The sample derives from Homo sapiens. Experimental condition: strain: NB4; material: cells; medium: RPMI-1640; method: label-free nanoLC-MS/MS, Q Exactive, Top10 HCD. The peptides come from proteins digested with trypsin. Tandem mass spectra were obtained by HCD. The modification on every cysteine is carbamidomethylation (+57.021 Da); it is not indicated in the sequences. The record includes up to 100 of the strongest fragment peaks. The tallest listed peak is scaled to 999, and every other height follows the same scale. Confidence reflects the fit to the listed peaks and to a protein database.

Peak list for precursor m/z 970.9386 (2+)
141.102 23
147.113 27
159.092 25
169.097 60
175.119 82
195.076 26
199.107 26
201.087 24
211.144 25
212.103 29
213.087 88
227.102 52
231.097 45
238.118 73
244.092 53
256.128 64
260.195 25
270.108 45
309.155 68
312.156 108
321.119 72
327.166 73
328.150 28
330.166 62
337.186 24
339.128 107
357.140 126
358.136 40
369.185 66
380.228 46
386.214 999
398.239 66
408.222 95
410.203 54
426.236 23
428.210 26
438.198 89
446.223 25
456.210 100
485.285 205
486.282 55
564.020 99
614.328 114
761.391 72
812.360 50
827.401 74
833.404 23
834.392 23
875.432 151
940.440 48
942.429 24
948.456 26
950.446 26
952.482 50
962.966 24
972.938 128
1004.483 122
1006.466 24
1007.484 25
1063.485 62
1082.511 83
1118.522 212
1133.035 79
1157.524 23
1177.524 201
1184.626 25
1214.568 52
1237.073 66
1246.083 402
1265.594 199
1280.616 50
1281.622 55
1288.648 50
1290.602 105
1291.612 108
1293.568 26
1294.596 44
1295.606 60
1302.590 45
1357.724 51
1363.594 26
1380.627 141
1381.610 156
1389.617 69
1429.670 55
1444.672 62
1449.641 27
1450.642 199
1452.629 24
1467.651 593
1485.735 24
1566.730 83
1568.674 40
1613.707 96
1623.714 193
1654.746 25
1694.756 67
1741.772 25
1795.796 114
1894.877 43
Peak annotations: y1 +R (175.119), y3 +PN (386.214), y4 +V (485.285), y5 +E (614.328), y6 +F (761.391), y7 +N (875.432), y8 +Q[+0.9840] (1004.483), y9 +N (1118.522), y10 +F (1265.594), y11 +D (1380.627), y12 +S (1467.651), y13 +V (1566.730), b2 +EA (201.087), y3-NH3 (369.185), y11-NH3 (1363.594), y12-H2O (1449.641), y12-NH3 (1450.642), b3-H2O (270.108), b4-H2O (357.140), b5-H2O (456.210), int PN (212.103), int NQ[+0.9840] (244.092), int NQ[+0.9840]N (358.136)
Match: EASSVSDFNQ[+0.9840]NFEVPNR - near certain, 98%
Elemental formula: C82H121N23O32; Theoretical neutral mass: 1939.8548 Da; Share of listed intensity explained: 44%; Backbone bonds with an ion: 13 of 16; Protein: Myeloid cell nuclear differentiation antigen (MNDA, P41218); Protein positions: 282-298